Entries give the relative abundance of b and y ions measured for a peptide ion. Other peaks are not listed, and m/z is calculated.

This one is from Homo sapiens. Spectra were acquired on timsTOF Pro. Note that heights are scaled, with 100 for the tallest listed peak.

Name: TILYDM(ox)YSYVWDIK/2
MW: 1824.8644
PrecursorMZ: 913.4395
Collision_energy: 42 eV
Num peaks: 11
260.1969 100 y2
561.3031 93 y4
606.3134 38 b5
660.3715 81 y5
823.4349 95 y6
910.4669 52 y7
916.4121 43 b7
1003.4441 74 b8
1073.5303 91 y8
1265.5758 74 b10
1335.5925 97 y10

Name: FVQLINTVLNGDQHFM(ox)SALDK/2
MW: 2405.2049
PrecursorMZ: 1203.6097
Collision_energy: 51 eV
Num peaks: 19
262.1397 65 y2
375.2027 23 b3
375.2238 63 y3
446.2609 54 y4
488.2867 100 b4
533.2930 43 y5
601.3708 42 b5
680.3284 73 y6
715.4138 43 b6
816.4614 53 b7
827.3968 29 y7
915.5298 23 b8
1028.6139 49 b9
1092.5143 48 y9
1142.6569 12 b10
1207.5413 22 y10
1314.7052 61 b12
1378.6056 21 y12
1491.6897 10 y13

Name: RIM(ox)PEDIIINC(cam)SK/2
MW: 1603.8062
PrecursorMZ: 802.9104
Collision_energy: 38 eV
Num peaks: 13
234.1448 58 y2
270.1924 77 b2
394.1755 62 y3
417.2278 74 b3
508.2184 100 y4
621.3025 62 y5
734.3865 11 y6
758.3502 93 b6
847.4706 26 y7
871.4342 39 b7
984.5182 9 b8
1097.6023 43 b9
1371.6759 10 b11

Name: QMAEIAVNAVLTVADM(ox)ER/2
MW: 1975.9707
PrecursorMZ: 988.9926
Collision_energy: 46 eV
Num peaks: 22
260.1064 46 b2
331.1435 39 b3
451.1969 51 y3
460.1860 46 b4
566.2239 84 y4
573.2701 56 b5
637.2610 61 y5
644.3073 100 b6
736.3294 55 y6
743.3756 41 b7
837.3771 45 y7
857.4186 51 b8
928.4557 22 b9
950.4612 20 y8
1027.5240 24 b10
1049.5295 9 y9
1120.5667 28 y10
1140.6082 62 b11
1234.6096 23 y11
1333.6780 19 y12
1404.7151 24 y13
1517.7992 38 y14

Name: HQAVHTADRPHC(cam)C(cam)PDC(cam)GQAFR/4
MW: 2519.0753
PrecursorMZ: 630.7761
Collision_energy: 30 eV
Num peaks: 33
266.1248 100 b2
287.1483 61 b5 2+
322.1874 80 y2
337.1619 40 b3
337.6721 87 b6 2+
369.6712 38 y6 2+
393.2245 57 y3
436.2303 20 b4
475.7111 43 y8 2+
521.2831 47 y4
555.7264 28 y9 2+
557.2811 16 b10 2+
573.2892 55 b5
578.3045 72 y5
625.8105 94 b11 2+
635.7417 32 y10 2+
705.8258 32 b12 2+
738.3351 64 y6
745.3740 31 b7
752.7975 36 y12 2+
785.8411 34 b13 2+
830.8481 42 y13 2+
853.3621 14 y7
860.4009 18 b8
888.3616 37 y14 2+
891.8810 45 b15 2+
923.8801 46 y15 2+
950.4149 71 y8
974.4040 37 y16 2+
1016.5021 23 b9
1042.9335 43 y17 2+
1110.4456 19 y9
1113.5548 15 b10